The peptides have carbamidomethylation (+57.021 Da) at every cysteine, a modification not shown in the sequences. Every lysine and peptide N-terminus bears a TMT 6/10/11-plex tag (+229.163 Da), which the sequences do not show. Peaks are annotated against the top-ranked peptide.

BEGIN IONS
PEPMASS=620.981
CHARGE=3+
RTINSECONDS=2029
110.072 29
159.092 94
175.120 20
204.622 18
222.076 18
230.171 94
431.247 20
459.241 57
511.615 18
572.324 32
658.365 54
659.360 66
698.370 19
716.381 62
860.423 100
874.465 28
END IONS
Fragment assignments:
159.092,imm W
175.120,y1
230.171,tag ion
431.247,a2
459.241,b2
572.324,b3
658.365,y5
659.360,b4
698.370,b5-H2O
716.381,b5
860.423,y7
Assignment: DNISGWVSDQQQVR (prob. 99%)
PTMs: only the fixed ones
Molecular formula: C76[13C]4H126N23[15N]O27
Bonds covered: 7 of 13
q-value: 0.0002
Measured neutral mass: 1859.921 Da
Order not shown by the fragments: D1-N2, W6-V7, S8-D9, Q10-V13

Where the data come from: The sample analysed here came from Danio rerio. Experimental condition: material: liver; time: 21 days exposure. Protein digestion was performed with trypsin. Measurements were performed with Q Exactive as the instrument.